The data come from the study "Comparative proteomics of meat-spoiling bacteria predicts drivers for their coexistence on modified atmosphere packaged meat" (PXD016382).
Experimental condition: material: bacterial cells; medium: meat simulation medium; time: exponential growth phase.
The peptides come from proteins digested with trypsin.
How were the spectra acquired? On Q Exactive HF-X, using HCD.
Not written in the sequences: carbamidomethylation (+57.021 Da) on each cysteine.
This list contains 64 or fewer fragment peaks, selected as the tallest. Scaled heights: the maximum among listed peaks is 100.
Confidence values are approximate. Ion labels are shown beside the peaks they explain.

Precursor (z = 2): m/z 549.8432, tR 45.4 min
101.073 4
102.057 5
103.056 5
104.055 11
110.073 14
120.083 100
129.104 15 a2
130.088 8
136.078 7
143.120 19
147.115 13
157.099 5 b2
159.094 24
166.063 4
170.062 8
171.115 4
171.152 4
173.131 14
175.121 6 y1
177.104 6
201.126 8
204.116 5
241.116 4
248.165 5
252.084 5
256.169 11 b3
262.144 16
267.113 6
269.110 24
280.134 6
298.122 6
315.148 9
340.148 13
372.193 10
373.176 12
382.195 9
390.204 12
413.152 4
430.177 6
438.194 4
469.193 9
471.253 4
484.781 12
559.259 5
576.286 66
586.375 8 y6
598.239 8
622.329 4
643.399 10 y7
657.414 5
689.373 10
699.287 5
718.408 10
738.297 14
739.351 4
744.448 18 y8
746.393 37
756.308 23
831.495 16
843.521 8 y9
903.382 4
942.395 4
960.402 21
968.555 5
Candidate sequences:
* GVVVTGGGALLR (confidence 0.90)
Mods: none | Molecular formula: C48H87N15O14 | Theoretical neutral mass: 1097.6557 Da | Precursor mass error: +14.7 ppm | Share of listed intensity explained: 11% | Cleavages seen: 6 of 11 | Protein: Cell shape-determining protein MreB (mbl, A0A1D2JY36) | Protein positions: 277-288 | Species: Brochothrix thermosphacta | Precursor neutral mass: 1097.672 Da | Residues the ladder does not order: G1-V2, G7-L11
Another precursor seems to contribute: MHILDEITK (2+, m/z 550.30): y1 147.115, y2 248.165, b2 269.110, b3 382.195, y6 718.408, b6 739.351, y7 831.495, y8 968.555